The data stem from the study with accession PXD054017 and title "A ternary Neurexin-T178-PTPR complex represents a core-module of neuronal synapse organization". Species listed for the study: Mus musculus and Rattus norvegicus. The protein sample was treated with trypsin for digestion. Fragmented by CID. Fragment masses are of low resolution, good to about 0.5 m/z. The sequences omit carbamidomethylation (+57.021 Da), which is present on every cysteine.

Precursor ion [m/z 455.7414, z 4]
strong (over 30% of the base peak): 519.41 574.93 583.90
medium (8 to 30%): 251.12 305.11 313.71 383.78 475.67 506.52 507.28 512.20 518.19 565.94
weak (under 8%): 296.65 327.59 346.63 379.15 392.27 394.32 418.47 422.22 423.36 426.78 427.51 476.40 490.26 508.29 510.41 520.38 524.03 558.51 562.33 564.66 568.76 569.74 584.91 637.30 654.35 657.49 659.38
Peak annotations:
* 659.38 = y(5)+
* 519.41 = y(8)++
* 583.90 = y(9)++
* 657.49 = y(10)++
* 251.12 = b(2)+
* 379.15 = b(3)+
* 507.28 = b(4)+
* 654.35 = b(5)+
* 512.20 = y(4)-H2O+
* 574.93 = y(9)-H2O++
* 490.26 = b(4)-NH3+
* 508.29 = b(4)+ isotope
Top hit: LHQQFESYKEQVRK
Match probability: 0.99
PTMs: none | Calculated mass: 1818.9377 Da | Precursor error: -0.7 ppm | Share of listed intensity explained: 58% | Backbone bonds with an ion: 6 of 13 | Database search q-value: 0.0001 | Precursor neutral mass: 1818.936 Da | Order not shown by the fragments: L1-H2, S7-K9, E10-K14